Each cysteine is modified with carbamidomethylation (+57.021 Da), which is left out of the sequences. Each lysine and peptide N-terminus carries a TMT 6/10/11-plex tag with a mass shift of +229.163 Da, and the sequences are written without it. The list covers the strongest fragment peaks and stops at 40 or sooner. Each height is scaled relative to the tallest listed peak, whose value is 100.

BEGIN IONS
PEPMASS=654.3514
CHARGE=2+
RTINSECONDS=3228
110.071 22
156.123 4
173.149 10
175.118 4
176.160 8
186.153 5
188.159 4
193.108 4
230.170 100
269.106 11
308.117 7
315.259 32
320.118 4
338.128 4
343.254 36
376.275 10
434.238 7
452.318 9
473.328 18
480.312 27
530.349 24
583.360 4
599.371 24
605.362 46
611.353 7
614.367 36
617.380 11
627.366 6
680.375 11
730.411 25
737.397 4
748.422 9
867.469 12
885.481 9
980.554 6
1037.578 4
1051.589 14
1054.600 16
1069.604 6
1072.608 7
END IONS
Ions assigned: 376.275 y1, 473.328 y2, 530.349 y3, 343.254 b1, 480.312 b2, 611.353 b3, 599.371 y4-H3PO4, 730.411 y5-H3PO4, 867.469 y6-H3PO4, 434.238 y6-H3PO4^2+, 680.375 b4-H3PO4, 737.397 b5-H3PO4, 315.259 a1, 452.318 a2, 583.360 a3, 605.362 precursor-H3PO4^2+, 269.106 internal HM, 110.071 H immonium, 230.170 tag ion
Possible identities:
1. IHMS[+79.9663]GPK | confident, 99%
PTMs: phosphorylation on S4; Molecular formula: C49[13C]8H97N12[15N]2O16PS; Theoretical neutral mass: 1306.6874 Da; Precursor error: +0.6 ppm; Explained intensity: 71%; Cleavages seen: 6 of 6; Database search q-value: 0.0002; Species: Homo sapiens; Precursor neutral mass: 1306.688 Da; Order not fixed by the main ion series: none

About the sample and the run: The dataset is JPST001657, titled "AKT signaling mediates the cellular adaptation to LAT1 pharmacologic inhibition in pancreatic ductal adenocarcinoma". Species sampled: Homo sapiens. Enzymatic digestion was performed using trypsin. Measurements were performed with Q Exactive as the instrument.